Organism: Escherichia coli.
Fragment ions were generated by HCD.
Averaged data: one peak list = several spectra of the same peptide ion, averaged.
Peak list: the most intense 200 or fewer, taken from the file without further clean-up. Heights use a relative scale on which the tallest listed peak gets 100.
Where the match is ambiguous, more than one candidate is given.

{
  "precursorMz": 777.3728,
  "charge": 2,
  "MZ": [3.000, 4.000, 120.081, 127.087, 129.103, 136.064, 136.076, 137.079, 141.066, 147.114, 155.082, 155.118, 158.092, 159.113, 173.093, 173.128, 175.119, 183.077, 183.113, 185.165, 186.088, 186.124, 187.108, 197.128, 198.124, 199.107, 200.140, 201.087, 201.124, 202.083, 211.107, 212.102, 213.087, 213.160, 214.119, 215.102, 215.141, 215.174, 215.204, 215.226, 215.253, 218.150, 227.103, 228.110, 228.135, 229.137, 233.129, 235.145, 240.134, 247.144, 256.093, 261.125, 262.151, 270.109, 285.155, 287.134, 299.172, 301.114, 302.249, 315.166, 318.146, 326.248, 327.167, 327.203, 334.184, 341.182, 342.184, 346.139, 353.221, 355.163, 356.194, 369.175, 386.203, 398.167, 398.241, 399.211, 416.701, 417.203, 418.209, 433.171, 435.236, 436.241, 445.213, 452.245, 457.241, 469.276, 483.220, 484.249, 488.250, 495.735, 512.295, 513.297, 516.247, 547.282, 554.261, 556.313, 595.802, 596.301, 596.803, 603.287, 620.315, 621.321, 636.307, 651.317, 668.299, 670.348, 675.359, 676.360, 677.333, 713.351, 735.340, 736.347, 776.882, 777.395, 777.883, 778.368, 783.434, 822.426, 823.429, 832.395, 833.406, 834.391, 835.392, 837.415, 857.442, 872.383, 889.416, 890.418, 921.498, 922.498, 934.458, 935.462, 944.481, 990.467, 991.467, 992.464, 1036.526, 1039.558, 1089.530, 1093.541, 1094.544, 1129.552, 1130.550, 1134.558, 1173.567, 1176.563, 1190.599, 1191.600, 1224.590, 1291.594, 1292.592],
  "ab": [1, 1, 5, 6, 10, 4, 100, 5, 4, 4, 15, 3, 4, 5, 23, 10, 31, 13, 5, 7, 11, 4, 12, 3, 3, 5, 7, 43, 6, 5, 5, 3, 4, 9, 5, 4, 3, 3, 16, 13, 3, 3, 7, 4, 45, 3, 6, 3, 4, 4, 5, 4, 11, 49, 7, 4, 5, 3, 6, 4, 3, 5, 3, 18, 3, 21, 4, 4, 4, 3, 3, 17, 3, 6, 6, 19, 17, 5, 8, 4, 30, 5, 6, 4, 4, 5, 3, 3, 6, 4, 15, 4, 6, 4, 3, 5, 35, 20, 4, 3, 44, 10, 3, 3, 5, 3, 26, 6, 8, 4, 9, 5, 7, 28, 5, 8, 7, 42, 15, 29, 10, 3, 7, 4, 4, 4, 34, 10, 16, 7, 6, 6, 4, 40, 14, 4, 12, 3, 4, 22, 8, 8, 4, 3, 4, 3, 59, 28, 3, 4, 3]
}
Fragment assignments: 175.119: y1 +R | 262.151: y2 +S | 399.211: y3 +H | 512.295: y4 +L | 675.359: y5 +Y | 822.426: y6 +F | 921.498: y7 +V | 1036.526: y8 +D | 1093.541: y9 +G | 1190.599: y10 +P | 595.802: y10++ | 677.333: y11++ +F[Oxidation] | 201.087: b2 +EA | 158.092: y1-NH3 | 452.245: y7-H2O++ | 1173.567: y10-NH3 | 183.077: b2-H2O | 346.139: b3-H2O | 173.093: a2 | 127.087: internal PG-CO | 155.082: internal PG | 187.108: internal DV-CO | 215.102: internal DV | 233.129: internal F[Oxidation]P-CO | 247.144: internal VF | 261.125: internal F[Oxidation]P | 270.109: internal PGD | 318.146: internal F[Oxidation]PG | 369.175: internal PGDV | 433.171: internal F[Oxidation]PGD | 516.247: internal PGDVF | 120.081: F immonium | 136.076: Y immonium | 137.079: Y immonium isotope | 513.297: y4 isotope | 596.301: y10++ isotope | 596.803: y10++ 2nd isotope | 676.360: y5 isotope | 823.429: y6 isotope | 922.498: y7 isotope | 1094.544: y9 isotope | 1191.600: y10 isotope
Candidates:
1. EAF[Oxidation]PGDVFYLHSR (prob. 99%)
Modified residues: oxidation on F3
Chemical formula: C72H100N18O21
Intensity explained: 47%
Cleavages seen: 11 of 12
Protein: ATP synthase subunit alpha (atpA, P0ABB0)
Species: Escherichia coli
Residues whose order the peaks leave open: E1-A2